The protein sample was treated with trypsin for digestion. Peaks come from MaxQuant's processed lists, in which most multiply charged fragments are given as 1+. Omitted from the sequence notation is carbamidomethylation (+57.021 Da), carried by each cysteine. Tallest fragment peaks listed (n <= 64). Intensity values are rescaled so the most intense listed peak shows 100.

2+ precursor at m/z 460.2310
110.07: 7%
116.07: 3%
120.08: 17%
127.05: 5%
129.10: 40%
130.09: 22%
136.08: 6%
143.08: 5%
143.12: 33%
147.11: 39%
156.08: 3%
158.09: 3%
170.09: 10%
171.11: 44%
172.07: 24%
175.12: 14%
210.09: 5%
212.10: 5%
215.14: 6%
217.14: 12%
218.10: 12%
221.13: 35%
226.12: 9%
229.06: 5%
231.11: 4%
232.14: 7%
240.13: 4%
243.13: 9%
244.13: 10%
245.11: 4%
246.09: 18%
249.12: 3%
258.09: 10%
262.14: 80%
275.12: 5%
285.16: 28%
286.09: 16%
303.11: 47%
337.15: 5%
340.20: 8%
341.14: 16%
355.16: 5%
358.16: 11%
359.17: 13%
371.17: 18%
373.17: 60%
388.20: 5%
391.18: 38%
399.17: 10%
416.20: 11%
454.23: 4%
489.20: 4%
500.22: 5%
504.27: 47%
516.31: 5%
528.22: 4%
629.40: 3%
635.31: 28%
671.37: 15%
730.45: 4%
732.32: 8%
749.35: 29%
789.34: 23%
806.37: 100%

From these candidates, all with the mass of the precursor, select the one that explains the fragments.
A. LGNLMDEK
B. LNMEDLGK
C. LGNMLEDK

The peptide is LGNMLEDK (C).

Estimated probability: 0.99
Annotated peaks: 129.10 -> y1-H2O, 130.09 -> y1-NH3, 143.12 -> a2, 147.11 -> y1, 171.11 -> b2, 172.07 -> internal-GN, 215.14 -> internal-LE-CO, 218.10 -> internal-NM-CO, 243.13 -> internal-LE, 244.13 -> y2-H2O, 245.11 -> y2-NH3, 246.09 -> internal-NM, 262.14 -> y2, 285.16 -> b3, 303.11 -> internal-GNM, 358.16 -> internal-LED, 359.17 -> internal-NML, 373.17 -> y3-H2O, 388.20 -> a4, 391.18 -> y3, 399.17 -> b4-NH3, 416.20 -> b4, 489.20 -> internal-MLED, 504.27 -> y4, 635.31 -> y5, 732.32 -> y6-NH3, 749.35 -> y6, 789.34 -> y7-NH3, 806.37 -> y7